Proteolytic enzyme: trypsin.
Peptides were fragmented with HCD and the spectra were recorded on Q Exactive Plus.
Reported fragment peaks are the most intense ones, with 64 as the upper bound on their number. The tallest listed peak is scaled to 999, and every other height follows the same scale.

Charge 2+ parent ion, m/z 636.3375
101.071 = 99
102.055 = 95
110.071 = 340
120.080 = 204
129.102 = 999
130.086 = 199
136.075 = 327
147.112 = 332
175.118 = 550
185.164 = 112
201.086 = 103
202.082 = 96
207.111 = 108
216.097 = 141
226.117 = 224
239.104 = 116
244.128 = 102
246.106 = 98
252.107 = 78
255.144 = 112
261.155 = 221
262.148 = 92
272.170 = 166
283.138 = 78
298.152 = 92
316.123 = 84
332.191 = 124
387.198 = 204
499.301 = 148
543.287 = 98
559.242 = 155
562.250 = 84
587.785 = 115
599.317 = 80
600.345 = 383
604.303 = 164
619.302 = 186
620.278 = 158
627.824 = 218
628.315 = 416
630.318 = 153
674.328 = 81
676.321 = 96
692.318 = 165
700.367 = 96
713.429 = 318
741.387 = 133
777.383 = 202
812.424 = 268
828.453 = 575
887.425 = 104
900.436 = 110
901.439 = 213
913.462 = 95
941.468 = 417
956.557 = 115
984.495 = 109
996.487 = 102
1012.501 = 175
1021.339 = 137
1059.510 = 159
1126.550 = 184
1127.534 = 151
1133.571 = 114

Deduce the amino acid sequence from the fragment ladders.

Given a precursor m/z of 636.3375 and a charge of 2+, the neutral mass equals 1270.660 Da.

y series, C-terminal residue first, counted from water plus a proton (19.018):
y1 175.118: +156.100 = R
y2 272.170: +97.052 = P
y? 499.301: +227.131 = possibly A + R, or L/I + N, or Q + V
y? 600.345: +101.044 = T
y? 713.429: +113.084 = L/I
y? 828.453: +115.024 = D
y? 956.557: +128.104 = K
From the last y ion up to MH+: 315.11 = possibly E + W

b ions read from the N-terminal end; the starting point is a proton (1.007):
b? 202.082: +201.075 = possibly N + S
b? 316.123: +114.041 = N
b? 559.242: +243.119 = possibly D + K, or G + W, or R + S
b? 887.425: +328.183 = residues not identified by this step
MH+ - H2O - last b ion: 366.23 = residues not identified by this step

The complement of y 499.301 lies 114.05 from b 887.425: perhaps N, or G + G
The complement of y 272.170 lies 113.08 from b 887.425: L/I

Combined: [201.075]NKDLT[114.05]LPR. These steps give only the mass of each gap. Any L could be I.

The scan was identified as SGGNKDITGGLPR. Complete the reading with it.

201.075 Da is SGG, whose residues add up to 201.075.
114.05 Da is GG, whose residues add up to 114.043.
Calculated mass 1270.663 Da; observed 1270.660 Da.

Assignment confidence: near certain
Fragment assignments: y8 = 828.45; y1 = 175.12; y6 = 600.35; y7 = 713.43; p-NH3++ = 627.82; b8++ = 387.20; y2 = 272.17; b6 = 559.24; y5 = 499.30; internal TGG = 216.10; y9 = 956.56; y2-NH3 = 255.14; b10 = 887.43; b3 = 202.08; b4 = 316.12